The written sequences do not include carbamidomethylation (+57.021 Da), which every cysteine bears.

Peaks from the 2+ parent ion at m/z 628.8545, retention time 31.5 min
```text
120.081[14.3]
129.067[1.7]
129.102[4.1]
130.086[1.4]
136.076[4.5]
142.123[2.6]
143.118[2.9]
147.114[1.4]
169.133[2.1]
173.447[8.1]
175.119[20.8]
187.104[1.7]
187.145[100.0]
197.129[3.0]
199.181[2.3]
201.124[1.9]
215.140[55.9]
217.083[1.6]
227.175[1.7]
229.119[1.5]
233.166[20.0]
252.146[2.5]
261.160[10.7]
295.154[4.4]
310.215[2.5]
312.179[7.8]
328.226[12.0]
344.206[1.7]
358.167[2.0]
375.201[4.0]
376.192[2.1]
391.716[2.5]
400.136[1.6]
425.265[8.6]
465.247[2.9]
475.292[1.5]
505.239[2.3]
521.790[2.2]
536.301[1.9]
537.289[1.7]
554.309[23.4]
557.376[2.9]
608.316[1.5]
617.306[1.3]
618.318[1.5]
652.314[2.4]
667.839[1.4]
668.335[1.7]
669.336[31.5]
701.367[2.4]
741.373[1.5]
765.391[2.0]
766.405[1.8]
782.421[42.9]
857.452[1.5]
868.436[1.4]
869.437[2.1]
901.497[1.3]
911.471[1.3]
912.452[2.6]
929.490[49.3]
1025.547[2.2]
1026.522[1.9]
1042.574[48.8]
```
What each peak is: {"a2": 187.145, "b2": 215.140, "y7": 929.490, "y8": 1042.574, "y6": 782.421, "y5": 669.336, "y4": 554.309, "y1": 175.119, "int(LF-CO)": 233.166, "immonium F": 120.081, "b3": 328.226, "int(LF)": 261.160, "y3": 425.265, "y2": 312.179, "y2-NH3": 295.154, "b2-H2O": 197.129, "y7++": 465.247, "y6++": 391.716, "b3-H2O": 310.215, "y5-NH3": 652.314, "int(IL-CO)": 199.181, "y8-NH3": 1025.547, "y8++": 521.790, "int(FLD)": 376.192, "y6-NH3": 765.391, "y4-H2O": 536.301, "int(LD-CO)": 201.124, "int(IL)": 227.175, "int(LD)": 229.119, "b4": 475.292, "y7-H2O": 911.471}
Suggested sequence: TILFLDEIHR
Confidence: firm
Competing matches: none
Mods: none | Theoretical neutral mass: 1255.6925 Da | Precursor error: +1.6 ppm | Matched intensity: 87% | Source protein: Recombination factor protein RarA (HMPREF0397_0137, D5RAA2) | Location: 107-116 | Species: Fusobacterium nucleatum | Precursor neutral mass: 1255.694 Da | Order not shown by the fragments: T1-I2

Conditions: Taxonomy: Fusobacterium nucleatum subsp. nucleatum ATCC 23726. Conditions of this sample: strain: ATCC 23726. Digestion protease: trypsin. Fragmentation: HCD; instrument: Orbitrap Fusion.